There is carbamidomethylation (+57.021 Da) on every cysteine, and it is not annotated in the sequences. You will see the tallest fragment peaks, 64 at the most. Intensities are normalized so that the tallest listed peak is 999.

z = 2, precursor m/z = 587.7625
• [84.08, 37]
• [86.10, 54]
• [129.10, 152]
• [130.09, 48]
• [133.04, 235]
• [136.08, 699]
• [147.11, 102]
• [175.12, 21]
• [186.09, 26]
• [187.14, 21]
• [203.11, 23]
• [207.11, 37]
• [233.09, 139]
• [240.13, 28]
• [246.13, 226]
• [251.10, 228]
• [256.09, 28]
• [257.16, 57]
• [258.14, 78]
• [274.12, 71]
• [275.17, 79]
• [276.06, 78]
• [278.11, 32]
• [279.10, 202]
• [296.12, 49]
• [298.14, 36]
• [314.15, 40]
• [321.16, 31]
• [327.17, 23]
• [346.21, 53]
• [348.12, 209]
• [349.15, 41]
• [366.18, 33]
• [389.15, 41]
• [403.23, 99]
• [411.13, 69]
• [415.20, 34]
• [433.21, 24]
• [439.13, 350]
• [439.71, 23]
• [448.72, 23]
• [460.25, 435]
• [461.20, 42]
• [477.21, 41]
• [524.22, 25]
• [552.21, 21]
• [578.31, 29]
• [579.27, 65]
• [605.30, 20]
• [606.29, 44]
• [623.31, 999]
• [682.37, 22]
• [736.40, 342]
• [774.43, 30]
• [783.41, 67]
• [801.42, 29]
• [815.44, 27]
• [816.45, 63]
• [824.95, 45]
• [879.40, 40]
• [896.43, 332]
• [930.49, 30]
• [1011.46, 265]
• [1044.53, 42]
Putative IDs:
1. YDCIYGGAQK - 0.99
Elemental formula: C51H75N13O17S; Calculated monoisotopic mass: 1173.5125 Da; Mass error: -1.7 ppm; Share of listed intensity explained: 81%; Bonds covered: 9 of 9; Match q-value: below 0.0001; Source protein: Phosphoserine aminotransferase (serC, A0A2D3L5L3); Measured neutral mass: 1173.510 Da; Residues the ladder does not order: none
Ions assigned:
| m/z | ion |
|---|---|
| 623.31 | y6 |
| 136.08 | Y immonium |
| 460.25 | y5 |
| 439.13 | b3 |
| 736.40 | y7 |
| 896.43 | y8 |
| 1011.46 | y9 |
| 133.04 | C(cam) immonium |
| 251.10 | a2 |
| 246.13 | internal CI-CO |
| 279.10 | b2 |
| 129.10 | y1-H2O |
| 147.11 | y1 |
| 403.23 | y4 |
| 275.17 | y2 |
| 258.14 | y2-NH3 |
| 276.06 | internal DC |
| 274.12 | internal CI |
| 411.13 | a3 |
| 257.16 | y2-H2O |
| 86.10 | L/I immonium |
| 346.21 | y3 |
| 130.09 | y1-NH3 |
| 606.29 | y6-NH3 |
| 389.15 | internal DCI |
| 349.15 | internal YGGA |
| 314.15 | internal GGAQ |
| 879.40 | y8-NH3 |
| 84.08 | K-NH3 immonium |
| 278.11 | internal YGG |
| 186.09 | internal GGA |
| 524.22 | a4 |
| 448.72 | y8²⁺ |
| 552.21 | b4 |

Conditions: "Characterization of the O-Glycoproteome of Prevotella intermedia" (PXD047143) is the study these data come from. The sample comes from Prevotella intermedia ATCC 25611 = DSM 20706. The sample: strain: ATCC 25611. Peptides were generated by digestion with trypsin. The measurements were made on Orbitrap Fusion Lumos.